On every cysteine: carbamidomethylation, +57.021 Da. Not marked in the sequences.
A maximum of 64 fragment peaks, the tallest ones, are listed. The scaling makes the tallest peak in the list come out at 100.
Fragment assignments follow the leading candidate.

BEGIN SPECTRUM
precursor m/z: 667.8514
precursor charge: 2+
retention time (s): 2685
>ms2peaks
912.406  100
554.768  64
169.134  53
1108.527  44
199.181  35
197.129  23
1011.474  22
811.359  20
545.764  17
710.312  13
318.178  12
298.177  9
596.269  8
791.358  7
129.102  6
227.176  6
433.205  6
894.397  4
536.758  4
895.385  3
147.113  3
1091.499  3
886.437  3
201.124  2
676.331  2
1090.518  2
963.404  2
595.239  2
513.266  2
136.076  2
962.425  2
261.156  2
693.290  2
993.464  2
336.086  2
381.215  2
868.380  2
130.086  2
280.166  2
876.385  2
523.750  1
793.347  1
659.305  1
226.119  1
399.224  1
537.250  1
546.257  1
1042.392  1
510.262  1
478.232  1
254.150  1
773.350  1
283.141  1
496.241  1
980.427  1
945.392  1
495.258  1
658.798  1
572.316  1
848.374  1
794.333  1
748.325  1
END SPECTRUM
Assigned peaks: 147.113 is y1, 261.156 is y2, 318.178 is y3, 433.205 is y4, 596.269 is y5, 710.312 is y6, 811.359 is y7, 912.406 is y8, 1011.474 is y9, 1108.527 is y10, 554.768 is y10++, 227.176 is b2, 129.102 is y1-H2O, 130.086 is y1-NH3, 693.290 is y6-NH3, 793.347 is y7-H2O, 794.333 is y7-NH3, 894.397 is y8-H2O, 895.385 is y8-NH3, 993.464 is y9-H2O, 1090.518 is y10-H2O, 1091.499 is y10-NH3, 545.764 is y10-H2O++, 546.257 is y10-NH3++, 199.181 is a2, 169.134 is int PV-CO, 197.129 is int PV, 201.124 is int VT, 280.166 is int PVT-H2O, 298.177 is int PVT, 399.224 is int PVTT, 513.266 is int PVTTN, 676.331 is int PVTTNY, 136.076 is imm. Y
Peptide call: LIPVTTNYDGNK
Match probability: 0.99
Modified residues: none
Molecular formula: C59H95N15O20
Calculated mass: 1333.6878 Da
Precursor mass error: +0.3 ppm
Explained intensity: 91%
Taxon: Pisum sativum
Neutral mass: 1333.688 Da

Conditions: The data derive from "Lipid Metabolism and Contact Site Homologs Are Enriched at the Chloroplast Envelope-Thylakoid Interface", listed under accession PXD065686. Organism: Lathyrus oleraceus. Recorded for this sample: material: chloroplast membrane fraction; extract: sucrose gradient membrane fraction, in-gel tryptic digest. Protein digestion was performed with trypsin. MS/MS acquired on Orbitrap Eclipse.